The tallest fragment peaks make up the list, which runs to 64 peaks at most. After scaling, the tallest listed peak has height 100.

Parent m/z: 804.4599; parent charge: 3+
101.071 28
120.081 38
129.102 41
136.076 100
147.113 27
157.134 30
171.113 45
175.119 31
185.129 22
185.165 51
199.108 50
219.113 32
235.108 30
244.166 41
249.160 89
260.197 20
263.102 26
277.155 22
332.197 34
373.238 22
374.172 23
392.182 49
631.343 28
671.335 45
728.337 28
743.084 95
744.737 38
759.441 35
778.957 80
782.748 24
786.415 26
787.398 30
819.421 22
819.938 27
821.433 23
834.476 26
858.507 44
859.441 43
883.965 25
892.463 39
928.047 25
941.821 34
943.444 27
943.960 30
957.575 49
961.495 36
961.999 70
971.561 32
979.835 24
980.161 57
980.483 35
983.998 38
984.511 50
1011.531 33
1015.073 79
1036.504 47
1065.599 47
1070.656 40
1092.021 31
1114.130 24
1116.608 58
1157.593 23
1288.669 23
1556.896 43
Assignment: LAPTSSGLQPFEILVVKNQEIK - 0.99
Modified residues: none | Elemental formula: C110H183N27O33 | Calculated mass: 2410.3472 Da | Explained intensity: 35% | Bond coverage: 13 of 21 | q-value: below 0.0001 | Protein's organism: Cellulophaga lytica
Annotation: 147.113 -> y_1 +K; 260.197 -> y_2 +I; 631.343 -> y_5 +NQE; 759.441 -> y_6 +K; 858.507 -> y_7 +V; 957.575 -> y_8 +V; 1070.656 -> y_9 +L; 1556.896 -> y_13; 778.957 -> y_13++; 928.047 -> y_16++ +GLQ; 971.561 -> y_17++ +S; 1015.073 -> y_18++ +S; 1065.599 -> y_19++ +T; 1114.130 -> y_20++ +P; 743.084 -> y_20+++; 185.129 -> b_2 +LA; 129.102 -> y_1-H2O; 834.476 -> y_14-NH3++; 157.134 -> a_2; 374.172 -> int PFE; 101.071 -> immonium Q; 120.081 -> immonium F

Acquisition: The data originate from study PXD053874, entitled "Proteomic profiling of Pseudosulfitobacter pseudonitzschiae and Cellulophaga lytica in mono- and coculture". Species listed for the study: Cellulophaga lytica and Pseudosulfitobacter pseudonitzschiae. Recorded for this sample: material: cells from agar colonies; medium: RMAR agar (1.2% agar). The protease here was trypsin. Which instrument and fragmentation? Orbitrap Exploris 480 and HCD.